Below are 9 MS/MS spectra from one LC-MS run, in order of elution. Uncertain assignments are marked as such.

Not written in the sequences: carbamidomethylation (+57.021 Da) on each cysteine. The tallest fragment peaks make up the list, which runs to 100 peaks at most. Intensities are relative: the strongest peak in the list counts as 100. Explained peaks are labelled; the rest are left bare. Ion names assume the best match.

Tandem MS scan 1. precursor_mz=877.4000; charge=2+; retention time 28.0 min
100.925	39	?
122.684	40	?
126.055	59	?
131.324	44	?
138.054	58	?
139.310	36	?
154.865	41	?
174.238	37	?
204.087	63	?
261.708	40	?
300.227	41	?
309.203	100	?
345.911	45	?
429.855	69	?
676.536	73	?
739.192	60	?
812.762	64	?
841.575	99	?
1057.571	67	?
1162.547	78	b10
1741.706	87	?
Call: QVFGCQLESLCQRE 0.60

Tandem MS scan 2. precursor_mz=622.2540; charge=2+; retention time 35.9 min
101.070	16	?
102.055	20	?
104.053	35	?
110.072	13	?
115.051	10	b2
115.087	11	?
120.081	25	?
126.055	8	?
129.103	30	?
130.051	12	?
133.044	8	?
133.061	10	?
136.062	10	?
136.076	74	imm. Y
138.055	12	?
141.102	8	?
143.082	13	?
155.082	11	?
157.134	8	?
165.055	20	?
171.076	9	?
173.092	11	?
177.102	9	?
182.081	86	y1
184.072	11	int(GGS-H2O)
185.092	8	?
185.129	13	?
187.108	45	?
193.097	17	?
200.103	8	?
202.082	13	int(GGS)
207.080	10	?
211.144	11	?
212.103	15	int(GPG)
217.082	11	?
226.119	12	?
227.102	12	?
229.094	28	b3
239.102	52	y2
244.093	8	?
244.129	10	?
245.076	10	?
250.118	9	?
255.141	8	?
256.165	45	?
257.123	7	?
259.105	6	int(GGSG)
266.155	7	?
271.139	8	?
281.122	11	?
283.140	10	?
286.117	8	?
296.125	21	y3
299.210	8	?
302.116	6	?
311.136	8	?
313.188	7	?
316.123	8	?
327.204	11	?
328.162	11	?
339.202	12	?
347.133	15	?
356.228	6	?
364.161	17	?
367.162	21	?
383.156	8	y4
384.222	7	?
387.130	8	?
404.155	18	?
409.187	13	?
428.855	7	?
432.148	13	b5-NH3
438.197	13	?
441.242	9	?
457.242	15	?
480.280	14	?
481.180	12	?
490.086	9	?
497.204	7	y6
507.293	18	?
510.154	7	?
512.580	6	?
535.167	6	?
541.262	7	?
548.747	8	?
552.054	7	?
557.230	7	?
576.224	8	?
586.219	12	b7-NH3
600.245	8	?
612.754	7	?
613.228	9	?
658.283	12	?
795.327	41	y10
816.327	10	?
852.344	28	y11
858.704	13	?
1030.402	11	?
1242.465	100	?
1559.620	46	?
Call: GGNYGPGGSGGSGGY 0.99

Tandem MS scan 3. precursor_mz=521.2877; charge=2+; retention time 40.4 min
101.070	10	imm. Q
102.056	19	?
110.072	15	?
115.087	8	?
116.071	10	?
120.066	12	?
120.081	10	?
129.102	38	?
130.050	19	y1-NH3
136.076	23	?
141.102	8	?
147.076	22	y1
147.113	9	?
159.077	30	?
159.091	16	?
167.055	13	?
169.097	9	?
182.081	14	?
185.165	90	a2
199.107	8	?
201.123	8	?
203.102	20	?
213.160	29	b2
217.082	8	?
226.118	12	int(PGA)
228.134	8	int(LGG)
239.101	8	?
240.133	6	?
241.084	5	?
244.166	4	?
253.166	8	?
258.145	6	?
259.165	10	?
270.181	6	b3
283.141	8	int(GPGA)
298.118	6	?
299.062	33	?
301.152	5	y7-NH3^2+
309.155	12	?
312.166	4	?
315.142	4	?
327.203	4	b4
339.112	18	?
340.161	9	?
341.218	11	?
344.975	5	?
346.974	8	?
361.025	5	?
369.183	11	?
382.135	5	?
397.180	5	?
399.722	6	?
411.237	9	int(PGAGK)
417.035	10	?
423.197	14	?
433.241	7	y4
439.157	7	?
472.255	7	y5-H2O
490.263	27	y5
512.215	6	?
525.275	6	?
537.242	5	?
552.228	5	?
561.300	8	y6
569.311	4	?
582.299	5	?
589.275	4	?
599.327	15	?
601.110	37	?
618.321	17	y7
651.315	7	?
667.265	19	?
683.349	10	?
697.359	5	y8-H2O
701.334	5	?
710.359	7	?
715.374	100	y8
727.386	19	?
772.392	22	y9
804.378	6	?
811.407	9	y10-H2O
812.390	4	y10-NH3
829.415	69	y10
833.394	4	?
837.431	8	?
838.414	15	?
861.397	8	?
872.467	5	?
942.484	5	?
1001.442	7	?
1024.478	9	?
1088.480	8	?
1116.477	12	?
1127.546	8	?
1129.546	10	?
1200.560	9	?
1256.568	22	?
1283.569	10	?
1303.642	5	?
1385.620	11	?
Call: VLGGPGAGKGTQ 0.99

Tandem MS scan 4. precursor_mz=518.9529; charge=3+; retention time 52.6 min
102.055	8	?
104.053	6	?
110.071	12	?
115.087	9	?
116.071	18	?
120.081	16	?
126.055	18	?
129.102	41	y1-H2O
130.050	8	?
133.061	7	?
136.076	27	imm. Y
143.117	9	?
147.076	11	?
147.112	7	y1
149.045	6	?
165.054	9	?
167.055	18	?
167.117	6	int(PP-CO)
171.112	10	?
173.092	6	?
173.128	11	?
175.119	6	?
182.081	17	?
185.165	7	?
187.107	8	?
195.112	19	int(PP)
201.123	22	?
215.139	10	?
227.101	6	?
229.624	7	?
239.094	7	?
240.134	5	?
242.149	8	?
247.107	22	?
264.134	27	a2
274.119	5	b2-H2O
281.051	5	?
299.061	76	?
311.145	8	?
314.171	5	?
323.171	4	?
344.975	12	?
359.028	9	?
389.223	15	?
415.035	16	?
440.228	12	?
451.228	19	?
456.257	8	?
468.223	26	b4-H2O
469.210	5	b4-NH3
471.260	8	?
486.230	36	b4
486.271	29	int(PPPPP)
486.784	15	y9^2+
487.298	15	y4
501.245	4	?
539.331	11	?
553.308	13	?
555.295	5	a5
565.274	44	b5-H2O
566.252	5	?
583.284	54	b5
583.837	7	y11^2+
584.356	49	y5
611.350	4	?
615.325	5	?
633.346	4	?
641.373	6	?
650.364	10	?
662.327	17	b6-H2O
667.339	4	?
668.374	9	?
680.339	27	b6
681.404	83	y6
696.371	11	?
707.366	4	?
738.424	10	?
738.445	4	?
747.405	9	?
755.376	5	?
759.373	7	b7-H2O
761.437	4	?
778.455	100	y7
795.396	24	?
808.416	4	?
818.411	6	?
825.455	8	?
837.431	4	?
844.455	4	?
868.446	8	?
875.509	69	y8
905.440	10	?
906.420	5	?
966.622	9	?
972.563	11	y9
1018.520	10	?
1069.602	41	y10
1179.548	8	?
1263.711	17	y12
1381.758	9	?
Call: QYPPPPPPPPPSRK 0.99

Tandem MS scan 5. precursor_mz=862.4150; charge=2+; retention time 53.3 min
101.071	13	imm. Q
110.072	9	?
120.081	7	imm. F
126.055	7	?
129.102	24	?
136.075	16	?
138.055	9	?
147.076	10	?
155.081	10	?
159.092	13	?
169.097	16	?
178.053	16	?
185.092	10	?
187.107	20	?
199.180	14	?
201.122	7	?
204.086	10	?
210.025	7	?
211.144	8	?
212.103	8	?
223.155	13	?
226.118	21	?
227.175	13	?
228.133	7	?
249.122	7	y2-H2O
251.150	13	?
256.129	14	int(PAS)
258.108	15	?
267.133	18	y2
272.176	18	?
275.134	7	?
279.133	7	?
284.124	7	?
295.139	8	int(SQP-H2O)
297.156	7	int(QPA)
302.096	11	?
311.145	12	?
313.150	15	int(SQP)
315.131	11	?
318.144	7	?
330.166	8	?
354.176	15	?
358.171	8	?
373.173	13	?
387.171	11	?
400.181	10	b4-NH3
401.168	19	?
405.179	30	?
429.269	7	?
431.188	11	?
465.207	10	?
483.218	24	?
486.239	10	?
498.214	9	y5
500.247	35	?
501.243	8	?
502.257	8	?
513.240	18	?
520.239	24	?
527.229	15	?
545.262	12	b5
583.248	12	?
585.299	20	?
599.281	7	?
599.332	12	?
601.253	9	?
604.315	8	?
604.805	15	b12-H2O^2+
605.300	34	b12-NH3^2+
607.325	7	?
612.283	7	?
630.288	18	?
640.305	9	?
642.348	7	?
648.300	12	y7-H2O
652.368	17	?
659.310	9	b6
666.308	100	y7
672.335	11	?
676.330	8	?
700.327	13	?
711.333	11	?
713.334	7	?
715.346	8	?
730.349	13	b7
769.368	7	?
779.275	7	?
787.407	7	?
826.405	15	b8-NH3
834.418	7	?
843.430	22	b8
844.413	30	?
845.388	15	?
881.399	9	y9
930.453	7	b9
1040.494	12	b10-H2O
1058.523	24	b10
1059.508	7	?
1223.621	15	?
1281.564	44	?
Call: SNSKQNAISQPASGSTF 0.99

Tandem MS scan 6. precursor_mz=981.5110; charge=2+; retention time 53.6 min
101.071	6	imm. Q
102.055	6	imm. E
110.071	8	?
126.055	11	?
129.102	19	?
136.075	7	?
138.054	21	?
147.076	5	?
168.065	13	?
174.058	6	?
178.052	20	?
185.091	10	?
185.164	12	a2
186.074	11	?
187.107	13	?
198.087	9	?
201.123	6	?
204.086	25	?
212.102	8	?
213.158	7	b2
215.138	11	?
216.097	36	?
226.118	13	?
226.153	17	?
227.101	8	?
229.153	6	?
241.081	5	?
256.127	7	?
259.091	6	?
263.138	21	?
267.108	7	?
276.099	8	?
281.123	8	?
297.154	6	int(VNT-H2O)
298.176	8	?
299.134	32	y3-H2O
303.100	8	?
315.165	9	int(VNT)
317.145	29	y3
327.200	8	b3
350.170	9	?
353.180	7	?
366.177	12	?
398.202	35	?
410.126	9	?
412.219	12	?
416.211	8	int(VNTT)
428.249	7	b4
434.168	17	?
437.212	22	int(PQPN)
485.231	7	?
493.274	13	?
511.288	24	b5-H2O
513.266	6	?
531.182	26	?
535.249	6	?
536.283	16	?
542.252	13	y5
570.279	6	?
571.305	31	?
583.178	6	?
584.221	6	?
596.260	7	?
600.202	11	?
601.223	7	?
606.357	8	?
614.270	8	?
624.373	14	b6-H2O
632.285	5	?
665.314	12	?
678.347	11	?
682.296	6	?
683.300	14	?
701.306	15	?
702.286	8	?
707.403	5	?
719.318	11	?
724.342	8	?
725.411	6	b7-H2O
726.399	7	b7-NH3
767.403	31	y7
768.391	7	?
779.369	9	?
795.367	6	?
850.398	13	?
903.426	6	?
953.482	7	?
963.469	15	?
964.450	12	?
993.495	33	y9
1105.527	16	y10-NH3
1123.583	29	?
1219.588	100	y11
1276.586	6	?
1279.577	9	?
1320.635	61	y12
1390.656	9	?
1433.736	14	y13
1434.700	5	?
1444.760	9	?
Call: LVNTTITPEPEPKPQPNS 0.99

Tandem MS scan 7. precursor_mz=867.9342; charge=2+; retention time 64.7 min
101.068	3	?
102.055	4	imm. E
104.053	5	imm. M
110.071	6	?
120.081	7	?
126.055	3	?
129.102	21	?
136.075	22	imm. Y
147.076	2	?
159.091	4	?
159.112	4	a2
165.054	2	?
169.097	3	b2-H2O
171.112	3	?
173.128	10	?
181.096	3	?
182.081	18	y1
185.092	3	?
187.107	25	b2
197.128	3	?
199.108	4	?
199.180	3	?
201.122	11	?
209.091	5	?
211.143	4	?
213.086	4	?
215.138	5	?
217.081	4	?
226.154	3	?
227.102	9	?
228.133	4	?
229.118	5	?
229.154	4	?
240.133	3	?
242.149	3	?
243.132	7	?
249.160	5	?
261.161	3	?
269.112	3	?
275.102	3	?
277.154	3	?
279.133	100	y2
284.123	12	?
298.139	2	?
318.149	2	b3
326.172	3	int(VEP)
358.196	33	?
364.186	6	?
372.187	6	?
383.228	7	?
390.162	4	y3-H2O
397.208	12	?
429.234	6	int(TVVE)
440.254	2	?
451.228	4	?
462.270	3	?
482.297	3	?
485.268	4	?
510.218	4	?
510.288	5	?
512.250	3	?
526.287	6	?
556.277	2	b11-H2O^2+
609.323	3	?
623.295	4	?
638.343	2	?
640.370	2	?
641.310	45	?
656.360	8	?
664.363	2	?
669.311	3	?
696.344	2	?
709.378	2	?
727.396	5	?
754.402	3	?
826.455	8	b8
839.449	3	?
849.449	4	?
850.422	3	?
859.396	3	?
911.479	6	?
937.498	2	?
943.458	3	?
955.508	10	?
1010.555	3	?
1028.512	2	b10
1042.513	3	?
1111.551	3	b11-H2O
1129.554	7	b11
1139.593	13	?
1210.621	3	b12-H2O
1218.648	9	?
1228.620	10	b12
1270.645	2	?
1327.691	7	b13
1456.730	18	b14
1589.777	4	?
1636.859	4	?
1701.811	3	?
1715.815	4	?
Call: SVMPSPKVSDTVVEPY 0.99

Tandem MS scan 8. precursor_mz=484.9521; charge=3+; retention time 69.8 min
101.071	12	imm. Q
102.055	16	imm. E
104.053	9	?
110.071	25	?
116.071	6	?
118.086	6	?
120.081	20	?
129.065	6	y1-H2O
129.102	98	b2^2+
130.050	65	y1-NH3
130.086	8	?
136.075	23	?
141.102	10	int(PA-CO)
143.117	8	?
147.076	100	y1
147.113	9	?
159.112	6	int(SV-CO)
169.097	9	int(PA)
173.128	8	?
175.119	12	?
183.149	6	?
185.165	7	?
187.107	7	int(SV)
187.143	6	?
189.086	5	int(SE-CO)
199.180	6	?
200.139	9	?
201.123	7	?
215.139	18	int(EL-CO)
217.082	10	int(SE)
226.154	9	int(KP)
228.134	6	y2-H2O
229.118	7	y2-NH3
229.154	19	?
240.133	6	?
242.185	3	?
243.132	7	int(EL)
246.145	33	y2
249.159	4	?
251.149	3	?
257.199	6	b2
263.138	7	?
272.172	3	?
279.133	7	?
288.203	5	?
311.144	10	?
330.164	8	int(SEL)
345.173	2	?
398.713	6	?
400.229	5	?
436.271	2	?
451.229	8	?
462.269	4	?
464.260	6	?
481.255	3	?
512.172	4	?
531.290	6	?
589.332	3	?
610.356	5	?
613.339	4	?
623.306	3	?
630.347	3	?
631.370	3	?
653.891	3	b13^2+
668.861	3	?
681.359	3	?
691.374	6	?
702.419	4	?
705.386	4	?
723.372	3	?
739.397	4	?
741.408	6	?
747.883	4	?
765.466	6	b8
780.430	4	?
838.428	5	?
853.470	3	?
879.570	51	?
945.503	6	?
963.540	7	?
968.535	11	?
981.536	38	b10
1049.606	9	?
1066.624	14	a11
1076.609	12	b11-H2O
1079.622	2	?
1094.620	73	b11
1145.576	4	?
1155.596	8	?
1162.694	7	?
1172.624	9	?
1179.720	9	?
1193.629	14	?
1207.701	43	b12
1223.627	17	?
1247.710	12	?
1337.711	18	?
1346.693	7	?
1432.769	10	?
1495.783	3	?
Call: KKPAGPSVSELIVQ 0.90

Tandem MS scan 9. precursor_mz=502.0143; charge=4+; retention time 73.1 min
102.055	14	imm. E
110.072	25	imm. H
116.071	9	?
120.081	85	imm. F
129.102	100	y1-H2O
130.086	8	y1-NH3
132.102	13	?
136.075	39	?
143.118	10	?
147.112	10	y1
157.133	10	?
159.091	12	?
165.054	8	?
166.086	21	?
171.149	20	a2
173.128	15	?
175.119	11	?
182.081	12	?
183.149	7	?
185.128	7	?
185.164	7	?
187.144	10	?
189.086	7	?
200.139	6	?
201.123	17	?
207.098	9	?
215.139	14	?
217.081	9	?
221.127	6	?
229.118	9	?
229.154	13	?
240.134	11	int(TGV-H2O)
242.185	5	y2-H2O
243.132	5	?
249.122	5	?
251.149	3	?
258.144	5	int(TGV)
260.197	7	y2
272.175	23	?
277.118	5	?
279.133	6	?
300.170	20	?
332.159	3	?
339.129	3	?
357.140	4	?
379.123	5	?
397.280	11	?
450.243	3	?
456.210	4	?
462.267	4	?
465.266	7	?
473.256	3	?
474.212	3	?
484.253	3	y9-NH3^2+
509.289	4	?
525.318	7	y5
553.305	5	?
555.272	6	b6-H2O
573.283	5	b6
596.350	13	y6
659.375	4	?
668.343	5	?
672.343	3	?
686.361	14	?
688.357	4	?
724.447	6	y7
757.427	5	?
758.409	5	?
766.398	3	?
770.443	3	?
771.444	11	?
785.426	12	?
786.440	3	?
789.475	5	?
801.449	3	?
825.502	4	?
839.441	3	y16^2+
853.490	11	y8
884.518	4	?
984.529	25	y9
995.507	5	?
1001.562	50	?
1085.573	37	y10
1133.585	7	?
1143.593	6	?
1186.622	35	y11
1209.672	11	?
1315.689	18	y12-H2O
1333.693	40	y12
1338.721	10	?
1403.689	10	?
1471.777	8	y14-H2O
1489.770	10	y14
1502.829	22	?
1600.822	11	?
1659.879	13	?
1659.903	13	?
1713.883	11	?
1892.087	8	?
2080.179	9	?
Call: VVESTGVFTTMEKAGAHLK 0.99

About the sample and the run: This one is from Mus musculus. Protease digestion: not performed. Recorded on Q Exactive.